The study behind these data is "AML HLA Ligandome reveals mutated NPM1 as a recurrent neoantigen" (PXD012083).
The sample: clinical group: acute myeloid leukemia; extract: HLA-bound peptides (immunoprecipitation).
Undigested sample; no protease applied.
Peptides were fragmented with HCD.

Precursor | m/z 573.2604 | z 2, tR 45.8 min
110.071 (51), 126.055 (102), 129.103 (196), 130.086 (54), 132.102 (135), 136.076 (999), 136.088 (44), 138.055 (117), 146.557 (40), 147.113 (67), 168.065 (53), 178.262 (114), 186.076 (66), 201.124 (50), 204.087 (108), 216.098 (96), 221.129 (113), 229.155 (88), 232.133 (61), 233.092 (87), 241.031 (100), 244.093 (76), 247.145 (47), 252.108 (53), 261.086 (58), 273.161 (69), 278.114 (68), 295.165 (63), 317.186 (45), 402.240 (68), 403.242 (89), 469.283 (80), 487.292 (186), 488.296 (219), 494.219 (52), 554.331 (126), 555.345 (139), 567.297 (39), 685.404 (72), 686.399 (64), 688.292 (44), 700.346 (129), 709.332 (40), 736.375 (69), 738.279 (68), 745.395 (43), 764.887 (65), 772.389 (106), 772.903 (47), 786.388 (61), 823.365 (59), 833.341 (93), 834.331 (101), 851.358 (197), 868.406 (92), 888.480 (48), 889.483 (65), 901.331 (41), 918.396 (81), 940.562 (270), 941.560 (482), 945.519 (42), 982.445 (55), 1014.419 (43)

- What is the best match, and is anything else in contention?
  #1 YNDDKNTYI (very likely)

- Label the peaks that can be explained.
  {"immonium Y": 136.076, "b7": 851.358, "y1": 132.102, "b7-17": 834.331, "b7-18": 833.341, "y7": 868.406, "b2": 278.114, "y2": 295.165, "a7": 823.365, "b2-17": 261.086, "y8": 982.445, "b8": 1014.419}